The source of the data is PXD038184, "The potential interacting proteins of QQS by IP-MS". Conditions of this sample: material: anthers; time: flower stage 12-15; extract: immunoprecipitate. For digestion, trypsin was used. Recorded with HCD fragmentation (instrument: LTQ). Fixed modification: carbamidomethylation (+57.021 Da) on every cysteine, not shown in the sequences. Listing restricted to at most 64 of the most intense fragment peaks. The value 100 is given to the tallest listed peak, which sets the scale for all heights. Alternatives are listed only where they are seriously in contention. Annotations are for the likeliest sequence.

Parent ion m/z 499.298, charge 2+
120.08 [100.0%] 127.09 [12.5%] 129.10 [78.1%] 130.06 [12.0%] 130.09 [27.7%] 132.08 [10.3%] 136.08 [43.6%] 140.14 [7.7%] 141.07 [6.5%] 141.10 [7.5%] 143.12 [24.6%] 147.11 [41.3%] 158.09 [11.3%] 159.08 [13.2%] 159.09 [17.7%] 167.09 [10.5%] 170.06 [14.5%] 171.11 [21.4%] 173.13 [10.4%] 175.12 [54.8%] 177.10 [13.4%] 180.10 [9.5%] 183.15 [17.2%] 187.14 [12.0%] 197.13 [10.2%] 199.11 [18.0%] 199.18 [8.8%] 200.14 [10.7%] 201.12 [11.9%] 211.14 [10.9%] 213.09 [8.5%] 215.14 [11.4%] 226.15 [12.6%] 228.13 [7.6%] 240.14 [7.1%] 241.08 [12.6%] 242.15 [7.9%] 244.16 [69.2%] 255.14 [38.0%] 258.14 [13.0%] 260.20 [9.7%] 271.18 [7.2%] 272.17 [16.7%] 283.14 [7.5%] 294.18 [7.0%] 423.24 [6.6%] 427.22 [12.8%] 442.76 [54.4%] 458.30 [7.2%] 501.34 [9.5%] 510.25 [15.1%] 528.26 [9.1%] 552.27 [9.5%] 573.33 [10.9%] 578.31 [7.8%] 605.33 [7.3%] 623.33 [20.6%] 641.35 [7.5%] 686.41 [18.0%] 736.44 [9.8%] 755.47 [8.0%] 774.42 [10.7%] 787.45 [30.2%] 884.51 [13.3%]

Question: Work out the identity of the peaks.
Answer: y1 +K at 147.11, y2 +P at 244.16, y4 +TI at 458.30, y5 +D at 573.33, y6 +I at 686.41, y7 +T at 787.45, y8 +P at 884.51, y8++ at 442.76, b2 +IP at 211.14, b6 at 641.35, y1-H2O at 129.10, y1-NH3 at 130.09, y2-H2O at 226.15, b3-H2O at 294.18, a2 at 183.15, internal PTID at 427.22, internal PTIDT at 528.26

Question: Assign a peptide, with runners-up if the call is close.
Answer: IPTIDTIPK
Chance of being right: 0.99
Alternatives: none close

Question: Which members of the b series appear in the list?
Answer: b2 and b6.

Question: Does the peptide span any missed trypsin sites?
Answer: The peptide contains none.

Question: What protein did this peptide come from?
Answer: Aldehyde oxidase 4 (AAO4, Q7G191), residues 1233 to 1241 (not unique: other genes encoding it, 3).

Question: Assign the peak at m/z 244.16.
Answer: The peak at m/z 244.16 belongs to y2, i.e. the last 2 residues (PK), charge 1+.